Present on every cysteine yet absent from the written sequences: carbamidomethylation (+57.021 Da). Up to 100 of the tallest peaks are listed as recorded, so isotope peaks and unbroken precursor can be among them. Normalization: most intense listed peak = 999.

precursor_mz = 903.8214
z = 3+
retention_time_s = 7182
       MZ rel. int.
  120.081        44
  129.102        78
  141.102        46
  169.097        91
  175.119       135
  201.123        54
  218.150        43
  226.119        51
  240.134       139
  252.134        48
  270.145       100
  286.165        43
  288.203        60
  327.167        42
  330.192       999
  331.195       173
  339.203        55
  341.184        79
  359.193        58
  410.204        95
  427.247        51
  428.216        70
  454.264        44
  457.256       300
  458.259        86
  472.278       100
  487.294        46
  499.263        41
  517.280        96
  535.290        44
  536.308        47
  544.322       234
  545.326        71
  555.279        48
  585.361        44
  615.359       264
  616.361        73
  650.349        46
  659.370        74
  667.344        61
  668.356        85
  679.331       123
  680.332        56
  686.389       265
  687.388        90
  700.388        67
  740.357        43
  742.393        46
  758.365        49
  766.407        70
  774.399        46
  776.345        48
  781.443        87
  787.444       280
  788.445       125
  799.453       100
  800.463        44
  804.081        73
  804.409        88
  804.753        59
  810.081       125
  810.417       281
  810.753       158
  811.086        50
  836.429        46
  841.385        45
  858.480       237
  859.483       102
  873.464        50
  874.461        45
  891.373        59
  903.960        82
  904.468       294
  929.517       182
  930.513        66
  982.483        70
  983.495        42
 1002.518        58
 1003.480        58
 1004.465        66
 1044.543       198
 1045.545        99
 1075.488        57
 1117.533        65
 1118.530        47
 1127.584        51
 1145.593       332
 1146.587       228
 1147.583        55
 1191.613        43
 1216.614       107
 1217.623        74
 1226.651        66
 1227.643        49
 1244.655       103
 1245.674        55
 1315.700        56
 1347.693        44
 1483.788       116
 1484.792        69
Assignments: 175.119: y1 | 201.123: b2 | 240.134: int. PAA | 270.145: b3-H2O | 288.203: y2 | 327.167: int. PASA | 339.203: int. PAAV | 341.184: int. ATPA | 359.193: int. SSLA | 428.216: int. PASAT | 454.264: b5-H2O | 472.278: b5 | 487.294: y4 | 544.322: y5 | 545.326: y5 iso1 | 555.279: int. PAAVTD | 585.361: b6 | 615.359: y6 | 616.361: y6 iso1 | 686.389: y7 | 687.388: y7 iso1 | 700.388: b7 | 742.393: y16²⁺ | 781.443: b8-H2O | 787.444: y8 | 788.445: y8 iso1 | 799.453: b8 | 800.463: b8 iso1 | 858.480: y9 | 859.483: y9 iso1 | 929.517: y10 | 930.513: y10 iso1 | 1044.543: y11 | 1045.545: y11 iso1 | 1127.584: y12-H2O | 1145.593: y12 | 1146.587: y12 iso1 | 1147.583: y12 iso2 | 1226.651: b13 | 1244.655: y13 | 1315.700: y14 | 1483.788: y16 | 1484.792: y16 iso1
Peptide candidates:
  LSSLAIDVPASATPAAVTDAATAAGQALR (prob. 95%)
Mods: none | Elemental formula: C116H197N33O41 | Calculated mass: 2708.4345 Da | Precursor mass error: +2.9 ppm | Intensity explained: 47% | Residues the ladder does not order: L1-S2, S3-A5, P9-T13, P14-A15, Q26-A27

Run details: The sample was sourced from Mycobacterium tuberculosis H37Rv. Proteolysis was carried out with trypsin. Source instrument: Orbitrap Eclipse.